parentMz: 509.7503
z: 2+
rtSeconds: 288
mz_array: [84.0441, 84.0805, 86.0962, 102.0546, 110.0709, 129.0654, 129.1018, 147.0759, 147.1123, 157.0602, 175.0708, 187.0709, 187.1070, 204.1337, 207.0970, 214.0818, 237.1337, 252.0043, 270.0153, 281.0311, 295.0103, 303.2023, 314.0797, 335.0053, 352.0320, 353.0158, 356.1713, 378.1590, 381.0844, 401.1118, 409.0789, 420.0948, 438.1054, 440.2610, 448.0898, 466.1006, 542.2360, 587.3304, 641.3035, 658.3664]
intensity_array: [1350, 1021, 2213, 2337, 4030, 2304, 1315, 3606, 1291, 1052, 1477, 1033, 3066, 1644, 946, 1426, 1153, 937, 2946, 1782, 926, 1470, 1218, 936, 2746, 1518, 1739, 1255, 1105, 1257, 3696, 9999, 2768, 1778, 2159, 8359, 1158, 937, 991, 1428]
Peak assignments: 84.0441 -> imm(E-H2O); 84.0805 -> imm(K-NH3); 102.0546 -> imm(E); 110.0709 -> imm(H); 129.1018 -> y1-H2O; 147.0759 -> a2; 147.1123 -> y1; 157.0602 -> b2-H2O; 175.0708 -> b2; 187.1070 -> y2-NH3; 204.1337 -> y2; 214.0818 -> b3-H2O; 303.2023 -> y3; 356.1713 -> AFH internal; 440.2610 -> y4; 587.3304 -> y5; 658.3664 -> y6
Shortlist:
* SSGEAFHVGK (prob. 99%)
Modified residues: none
Elemental formula: C44H67N13O15
Matched intensity: 37%
Organism: Bos taurus
Order taken from the database: G3-E4

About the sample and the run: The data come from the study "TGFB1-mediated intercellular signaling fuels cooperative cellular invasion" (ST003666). The sample is from Homo sapiens. Conditioned media from leader and follower cultures; label-free LC-MS/MS proteomics on Orbitrap Fusion Lumos, searched against human UniProtKB/Swiss-Prot. Conditions of this sample: material: conditioned medium; strain: leader subpopulation. Proteolysis was carried out with trypsin. Acquisition: HCD on Thermo Orbitrap Fusion Lumos Tribrid.